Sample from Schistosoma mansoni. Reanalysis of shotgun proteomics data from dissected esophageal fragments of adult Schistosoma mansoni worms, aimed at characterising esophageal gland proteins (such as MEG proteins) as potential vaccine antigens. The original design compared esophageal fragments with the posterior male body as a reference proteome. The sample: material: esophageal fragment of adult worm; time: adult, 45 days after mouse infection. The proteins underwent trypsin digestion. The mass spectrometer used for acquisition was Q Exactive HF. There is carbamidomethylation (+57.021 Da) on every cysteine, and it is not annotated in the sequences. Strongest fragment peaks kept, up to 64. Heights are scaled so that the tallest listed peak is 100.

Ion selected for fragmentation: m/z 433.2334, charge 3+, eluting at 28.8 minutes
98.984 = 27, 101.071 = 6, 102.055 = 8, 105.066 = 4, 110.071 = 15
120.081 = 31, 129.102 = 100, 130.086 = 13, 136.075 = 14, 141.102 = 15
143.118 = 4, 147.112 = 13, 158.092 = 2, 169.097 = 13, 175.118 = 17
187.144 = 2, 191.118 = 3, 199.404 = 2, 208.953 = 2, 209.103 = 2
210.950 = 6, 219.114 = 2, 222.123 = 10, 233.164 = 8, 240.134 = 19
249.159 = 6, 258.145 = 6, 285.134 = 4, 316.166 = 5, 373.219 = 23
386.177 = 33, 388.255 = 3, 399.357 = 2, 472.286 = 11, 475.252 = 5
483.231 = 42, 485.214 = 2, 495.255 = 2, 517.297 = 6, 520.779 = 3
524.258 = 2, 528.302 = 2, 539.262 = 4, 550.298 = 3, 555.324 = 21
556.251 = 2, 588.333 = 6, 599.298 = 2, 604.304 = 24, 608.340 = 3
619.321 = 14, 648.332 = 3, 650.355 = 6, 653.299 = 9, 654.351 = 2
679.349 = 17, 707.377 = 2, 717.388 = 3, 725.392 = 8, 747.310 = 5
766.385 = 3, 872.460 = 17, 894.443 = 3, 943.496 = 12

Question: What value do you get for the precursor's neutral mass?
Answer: Applying (m/z − 1.00728) × 3 yields 1296.678 Da.

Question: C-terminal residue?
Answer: Lysine, K.

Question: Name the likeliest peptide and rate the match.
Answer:
1) EKPAFAHELQK (0.99)

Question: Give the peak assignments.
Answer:
- 147.112: y1+
- 388.255: y3+
- 517.297: y4+
- 654.351: y5+
- 725.392: y6+
- 872.460: y7+
- 943.496: y8+
- 520.779: y9++
- 258.145: b2+
- 129.102: y1-H2O+
- 130.086: y1-NH3+
- 707.377: y6-H2O+
- 240.134: b2-H2O+
- 169.097: b3-H2O++
- 102.055: a1+
- 316.166: int. PAF
- 485.214: int. FAHE
- 524.258: int. PAFAH
- 653.299: int. PAFAHE
- 101.071: Imm-Q
- 110.071: Imm-H
- 120.081: Imm-F

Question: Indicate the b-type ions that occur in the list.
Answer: b2.

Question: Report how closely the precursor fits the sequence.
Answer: The deviation from the calculated m/z of 433.2348 is -3.3 ppm.

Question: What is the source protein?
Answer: Cytochrome c oxidase polypeptide VIIc (A0A3Q0KU78), residues 18 to 28.